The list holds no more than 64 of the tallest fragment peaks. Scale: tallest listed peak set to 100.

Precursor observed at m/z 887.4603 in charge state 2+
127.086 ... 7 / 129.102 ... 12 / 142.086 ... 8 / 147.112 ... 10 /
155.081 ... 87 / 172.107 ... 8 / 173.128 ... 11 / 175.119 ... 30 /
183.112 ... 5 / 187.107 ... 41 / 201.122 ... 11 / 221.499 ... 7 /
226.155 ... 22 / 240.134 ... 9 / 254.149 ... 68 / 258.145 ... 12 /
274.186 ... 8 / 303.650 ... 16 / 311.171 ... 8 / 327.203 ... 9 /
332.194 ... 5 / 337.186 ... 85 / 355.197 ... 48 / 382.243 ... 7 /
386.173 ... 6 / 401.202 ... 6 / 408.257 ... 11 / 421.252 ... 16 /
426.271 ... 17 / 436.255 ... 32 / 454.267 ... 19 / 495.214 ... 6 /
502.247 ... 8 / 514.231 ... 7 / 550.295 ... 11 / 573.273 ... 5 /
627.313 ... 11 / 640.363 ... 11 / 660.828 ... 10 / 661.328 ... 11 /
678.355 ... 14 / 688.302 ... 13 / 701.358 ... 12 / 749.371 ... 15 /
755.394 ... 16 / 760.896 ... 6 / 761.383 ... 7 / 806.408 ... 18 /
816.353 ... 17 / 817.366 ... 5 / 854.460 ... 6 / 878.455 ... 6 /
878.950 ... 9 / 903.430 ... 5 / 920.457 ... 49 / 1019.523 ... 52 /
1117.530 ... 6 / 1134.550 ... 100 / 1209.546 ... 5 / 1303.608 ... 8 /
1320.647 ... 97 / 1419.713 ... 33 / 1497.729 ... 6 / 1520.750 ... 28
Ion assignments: 175.119 [y1]; 274.186 [y2]; 421.252 [y3]; 550.295 [y4]; 678.355 [y5]; 806.408 [y6]; 920.457 [y7]; 1019.523 [y8]; 1134.550 [y9]; 1320.647 [y10]; 660.828 [y10^2]; 1419.713 [y11]; 1520.750 [y12]; 760.896 [y12^2]; 155.081 [b2]; 254.149 [b3]; 355.197 [b4]; 454.267 [b5]; 640.363 [b6]; 755.394 [b7]; 854.460 [b8]; 661.328 [y5-NH3]; 903.430 [y7-NH3]; 1117.530 [y9-NH3]; 1303.608 [y10-NH3]; 701.358 [y11-H2O^2]; 337.186 [b4-H2O]; 436.255 [b5-H2O]; 127.086 [a2]; 226.155 [a3]; 327.203 [a4]; 426.271 [a5]; 878.455 [precursor-H2O^2]; 878.950 [precursor-NH3^2]; 173.128 [internal VT-CO]; 183.112 [internal VT-H2O]; 201.122 [internal VT]; 240.134 [internal GVT-H2O]; 258.145 [internal GVT]; 401.202 [internal VK(+58.01)D]; 502.247 [internal TVK(+58.01)D]
Best match: PGVTVK(+58.01)DVNQQEFVR (0.75)
Observed mass: 1772.906 Da

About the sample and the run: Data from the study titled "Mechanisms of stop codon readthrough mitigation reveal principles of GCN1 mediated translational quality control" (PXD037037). Species in the dataset: Caenorhabditis elegans and Homo sapiens. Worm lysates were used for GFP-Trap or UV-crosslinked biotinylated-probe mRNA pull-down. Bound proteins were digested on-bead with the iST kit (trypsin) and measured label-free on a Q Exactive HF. Proteolytic enzyme: trypsin. Fragmentation: HCD; instrument: Q Exactive HF.